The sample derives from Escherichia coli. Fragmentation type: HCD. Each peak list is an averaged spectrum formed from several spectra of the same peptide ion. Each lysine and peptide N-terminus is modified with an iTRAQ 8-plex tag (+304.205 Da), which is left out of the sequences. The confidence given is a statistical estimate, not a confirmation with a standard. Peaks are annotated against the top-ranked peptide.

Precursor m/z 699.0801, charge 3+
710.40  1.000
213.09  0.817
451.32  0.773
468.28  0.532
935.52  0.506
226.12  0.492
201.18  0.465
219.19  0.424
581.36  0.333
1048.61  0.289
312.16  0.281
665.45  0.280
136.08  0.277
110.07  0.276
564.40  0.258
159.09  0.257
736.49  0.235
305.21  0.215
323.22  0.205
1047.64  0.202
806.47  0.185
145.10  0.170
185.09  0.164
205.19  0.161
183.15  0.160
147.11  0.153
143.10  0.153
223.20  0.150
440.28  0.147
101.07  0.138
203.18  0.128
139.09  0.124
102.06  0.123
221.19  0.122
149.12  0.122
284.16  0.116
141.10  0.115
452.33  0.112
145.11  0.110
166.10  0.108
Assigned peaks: 710.40 = b(3), 213.09 = PD internal, 451.32 = y(1), 468.28 = b(1), 935.52 = b(5), 226.12 = PQ internal, 581.36 = b(2), 312.16 = PDV internal, 665.45 = y(3), 136.08 = immonium Y, 564.40 = y(2), 736.49 = y(4), 305.21 = tag ion, 1047.64 = y(7), 185.09 = PD-CO internal, 440.28 = a(1), 101.07 = immonium Q, 102.06 = immonium E, 452.33 = y(1) isotope
Sequence: YIEPQLPDVATLK (0.99)
PTMs: only the fixed ones
Molecular formula: C83[13C]14H159N21[15N]2O27
Calculated mass: 2094.2186 Da
Share of listed intensity explained: 63%
Backbone bonds with an ion: 9 of 12
Species: Escherichia coli
Residues the ladder does not order: P4-Q5, P7-V9